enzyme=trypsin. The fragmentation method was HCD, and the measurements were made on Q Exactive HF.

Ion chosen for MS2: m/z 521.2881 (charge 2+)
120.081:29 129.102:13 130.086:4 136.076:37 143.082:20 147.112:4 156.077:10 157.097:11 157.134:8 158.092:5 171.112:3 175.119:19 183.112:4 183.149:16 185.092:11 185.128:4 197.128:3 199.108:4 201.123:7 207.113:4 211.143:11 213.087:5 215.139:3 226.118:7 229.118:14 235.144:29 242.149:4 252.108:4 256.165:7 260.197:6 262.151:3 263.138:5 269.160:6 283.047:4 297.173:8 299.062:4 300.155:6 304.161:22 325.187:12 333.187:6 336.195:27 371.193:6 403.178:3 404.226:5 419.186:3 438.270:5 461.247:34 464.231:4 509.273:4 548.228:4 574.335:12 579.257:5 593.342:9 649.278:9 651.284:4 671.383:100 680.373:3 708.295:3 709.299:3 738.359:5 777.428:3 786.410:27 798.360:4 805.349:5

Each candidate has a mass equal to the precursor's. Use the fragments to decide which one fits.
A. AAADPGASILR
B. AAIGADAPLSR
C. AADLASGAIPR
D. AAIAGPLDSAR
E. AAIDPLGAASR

The answer is AAIDPLGAASR, option E. Matching b and y ions: 2 for A, 5 for B, 5 for C, 5 for D and 12 for E.

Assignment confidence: 0.99
Ions assigned: {"y7": 671.383, "y5": 461.247, "y7(2+)": 336.195, "y8": 786.410, "b2": 143.082, "y1": 175.119, "int. PL-CO": 183.149, "int. ID": 229.118, "y6": 574.335, "int. PL": 211.143, "int. DP-CO": 185.092, "int. AI-CO": 157.134, "b3": 256.165, "int. ID-CO": 201.123, "int. AID": 300.155, "b4": 371.193, "y3": 333.187, "y1-NH3": 158.092, "int. DP": 213.087, "y4": 404.226, "int. AI": 185.128, "int. LGA": 242.149, "y2": 262.151, "int. LG": 171.112}